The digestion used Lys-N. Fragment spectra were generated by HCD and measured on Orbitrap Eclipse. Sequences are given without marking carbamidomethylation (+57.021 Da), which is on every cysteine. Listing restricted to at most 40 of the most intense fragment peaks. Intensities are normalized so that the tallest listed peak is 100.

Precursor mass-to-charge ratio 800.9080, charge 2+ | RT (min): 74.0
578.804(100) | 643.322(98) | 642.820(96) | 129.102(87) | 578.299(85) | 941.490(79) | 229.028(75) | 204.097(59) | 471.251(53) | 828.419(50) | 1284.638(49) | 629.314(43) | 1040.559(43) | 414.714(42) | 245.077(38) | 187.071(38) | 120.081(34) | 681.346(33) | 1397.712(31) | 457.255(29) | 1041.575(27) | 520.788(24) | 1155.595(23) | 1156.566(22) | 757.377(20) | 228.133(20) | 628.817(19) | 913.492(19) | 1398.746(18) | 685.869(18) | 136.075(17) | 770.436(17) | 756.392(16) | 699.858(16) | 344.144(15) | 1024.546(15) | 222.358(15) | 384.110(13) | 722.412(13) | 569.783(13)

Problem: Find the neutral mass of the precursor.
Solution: 1599.801 Da, from (m/z − 1.00728) × 2.

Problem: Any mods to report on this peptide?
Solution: No.

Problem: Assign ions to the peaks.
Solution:
204.10 → y2 +NA
681.35 → b6
828.42 → b7 +F
414.71 → b7++
941.49 → b8 +I
471.25 → b8++
1040.56 → b9 +V
520.79 → b9++
1155.60 → b10 +D
578.30 → b10++
1284.64 → b11 +E
642.82 → b11++
1397.71 → b12 +L
756.39 → b13++ +N
187.07 → y2-NH3
569.78 → b10-NH3++
228.13 → LN internal
245.08 → DE internal
344.14 → VDE internal
120.08 → Imm-F
578.80 → b10++ isotope
643.32 → b11++ isotope

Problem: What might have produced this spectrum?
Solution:
* KAALCHFIVDELNA, almost certain

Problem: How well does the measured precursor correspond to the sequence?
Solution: Calculation gives m/z 800.9112, hence an error of -4.0 ppm.

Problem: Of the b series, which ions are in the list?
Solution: b6, b7, b8, b9, b10, b11, b12 and b13.